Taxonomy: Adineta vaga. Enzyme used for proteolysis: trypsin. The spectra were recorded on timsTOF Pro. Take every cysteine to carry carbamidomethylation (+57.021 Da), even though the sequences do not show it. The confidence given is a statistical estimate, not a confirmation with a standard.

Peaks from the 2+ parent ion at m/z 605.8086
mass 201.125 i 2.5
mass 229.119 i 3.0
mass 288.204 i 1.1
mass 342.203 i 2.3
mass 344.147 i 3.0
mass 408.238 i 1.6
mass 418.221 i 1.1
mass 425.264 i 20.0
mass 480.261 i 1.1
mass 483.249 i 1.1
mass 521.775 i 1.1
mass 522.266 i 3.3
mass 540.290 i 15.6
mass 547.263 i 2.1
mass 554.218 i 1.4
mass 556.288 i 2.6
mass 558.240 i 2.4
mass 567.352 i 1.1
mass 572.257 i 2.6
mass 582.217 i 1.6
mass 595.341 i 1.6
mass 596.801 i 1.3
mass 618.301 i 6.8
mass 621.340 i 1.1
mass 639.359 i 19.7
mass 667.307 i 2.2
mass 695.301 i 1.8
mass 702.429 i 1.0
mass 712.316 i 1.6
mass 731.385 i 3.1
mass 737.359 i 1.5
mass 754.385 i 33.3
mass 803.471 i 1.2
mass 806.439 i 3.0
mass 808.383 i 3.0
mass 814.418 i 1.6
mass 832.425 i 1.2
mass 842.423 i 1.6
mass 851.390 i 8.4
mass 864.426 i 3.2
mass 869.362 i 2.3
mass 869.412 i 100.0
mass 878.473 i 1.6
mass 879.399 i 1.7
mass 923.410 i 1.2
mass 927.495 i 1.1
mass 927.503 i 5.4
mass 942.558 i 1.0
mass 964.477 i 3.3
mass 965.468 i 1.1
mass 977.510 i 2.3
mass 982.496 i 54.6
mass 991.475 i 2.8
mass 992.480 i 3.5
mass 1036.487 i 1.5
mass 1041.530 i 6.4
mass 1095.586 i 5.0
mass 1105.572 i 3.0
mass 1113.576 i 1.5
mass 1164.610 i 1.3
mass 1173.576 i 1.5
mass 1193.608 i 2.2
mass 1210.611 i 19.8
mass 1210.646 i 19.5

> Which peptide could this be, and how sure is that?
DLIDDVDHLR (99%)

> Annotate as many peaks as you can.
y2 288.204, y3 425.264, y4 540.290, y5 639.359, y6 754.385, y7 869.412, y8 982.496, y9 1095.586, b2 229.119, b3 342.203, b5 572.257, b8 923.410, b9 1036.487, y3-NH3 408.238, y6-NH3 737.359, y8-H2O 964.477, y8-NH3 965.468, a2 201.125, precursor-H2O++ 596.801, precursor 1210.611, internal-IDD 344.147

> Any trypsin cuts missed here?
Count: 0.

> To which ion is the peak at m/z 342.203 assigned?
m/z 342.203 is due to b3, that is, the first 3 residues (DLI), charge 1+.

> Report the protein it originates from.
ATP-dependent 6-phosphofructokinase (EDS130_LOCUS23682, A0A814UDW0, Adineta ricciae), residues 676 to 685; the same sequence is also encoded elsewhere (other genes: 15).

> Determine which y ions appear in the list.
y2, y3, y4, y5, y6, y7, y8 and y9.